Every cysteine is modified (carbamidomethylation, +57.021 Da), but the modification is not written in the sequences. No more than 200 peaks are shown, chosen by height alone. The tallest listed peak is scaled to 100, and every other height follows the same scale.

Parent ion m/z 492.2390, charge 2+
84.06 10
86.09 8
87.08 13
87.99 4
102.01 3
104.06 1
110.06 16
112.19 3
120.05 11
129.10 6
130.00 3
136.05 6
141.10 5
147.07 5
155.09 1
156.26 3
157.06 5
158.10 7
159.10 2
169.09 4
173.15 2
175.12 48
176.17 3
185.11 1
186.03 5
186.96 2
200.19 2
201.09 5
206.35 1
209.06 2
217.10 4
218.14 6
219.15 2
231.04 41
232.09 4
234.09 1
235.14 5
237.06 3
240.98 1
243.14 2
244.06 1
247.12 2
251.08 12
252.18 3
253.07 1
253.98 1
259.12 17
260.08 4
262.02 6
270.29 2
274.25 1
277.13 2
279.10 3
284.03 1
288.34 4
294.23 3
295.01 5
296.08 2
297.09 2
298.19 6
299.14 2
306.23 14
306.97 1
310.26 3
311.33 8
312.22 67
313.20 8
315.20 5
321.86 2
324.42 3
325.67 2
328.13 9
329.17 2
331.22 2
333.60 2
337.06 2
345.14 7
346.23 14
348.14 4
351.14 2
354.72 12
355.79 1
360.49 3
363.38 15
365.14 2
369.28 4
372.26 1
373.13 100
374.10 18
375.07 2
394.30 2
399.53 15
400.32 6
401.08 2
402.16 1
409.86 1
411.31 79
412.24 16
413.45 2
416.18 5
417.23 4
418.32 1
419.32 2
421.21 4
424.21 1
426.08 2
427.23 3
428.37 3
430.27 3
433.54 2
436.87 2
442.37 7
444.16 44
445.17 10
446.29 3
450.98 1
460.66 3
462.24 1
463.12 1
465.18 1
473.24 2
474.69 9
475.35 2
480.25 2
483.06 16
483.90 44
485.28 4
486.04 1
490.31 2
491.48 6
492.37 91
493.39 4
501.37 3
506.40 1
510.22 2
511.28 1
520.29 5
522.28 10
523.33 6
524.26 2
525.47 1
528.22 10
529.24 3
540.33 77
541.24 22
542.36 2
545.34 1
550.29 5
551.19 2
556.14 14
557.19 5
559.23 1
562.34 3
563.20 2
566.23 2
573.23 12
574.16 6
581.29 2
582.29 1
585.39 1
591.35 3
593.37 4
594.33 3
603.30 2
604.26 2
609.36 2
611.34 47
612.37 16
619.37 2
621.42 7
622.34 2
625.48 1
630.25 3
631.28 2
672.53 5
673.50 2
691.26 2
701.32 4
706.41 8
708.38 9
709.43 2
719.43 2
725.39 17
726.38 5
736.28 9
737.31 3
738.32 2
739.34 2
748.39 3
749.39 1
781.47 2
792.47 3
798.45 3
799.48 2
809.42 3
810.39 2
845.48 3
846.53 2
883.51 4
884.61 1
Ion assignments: 175.12 is y(1)+, 312.22 is y(2)+, 411.31 is y(3)+, 725.39 is y(5)+, 363.38 is y(5)++, 259.12 is b(2)+, 573.23 is b(4)+, 809.42 is b(6)+, 158.10 is y(1)-NH3+, 294.23 is y(2)-H2O+, 708.38 is y(5)-NH3+, 556.14 is b(4)-NH3+, 231.04 is a(2)+, 483.06 is p-H2O++, 110.06 is imm. H, 412.24 is y(3)+ isotope, 557.19 is b(4)-NH3+ isotope, 574.16 is b(4)+ isotope, 709.43 is y(5)-NH3+ isotope, 726.38 is y(5)+ isotope, 810.39 is b(6)+ isotope
Top candidate: EEQWVHR (confidence 65%) or another sequence or form (confidence 35%)
Precursor neutral mass: 982.463 Da

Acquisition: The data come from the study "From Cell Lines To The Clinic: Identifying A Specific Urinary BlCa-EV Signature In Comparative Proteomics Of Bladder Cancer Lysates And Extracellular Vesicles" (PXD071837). Sample source (organism): Homo sapiens. The enzyme used for digestion was trypsin. Acquired on Orbitrap Eclipse with HCD. The fragment scans are low resolution (about ±0.5 m/z).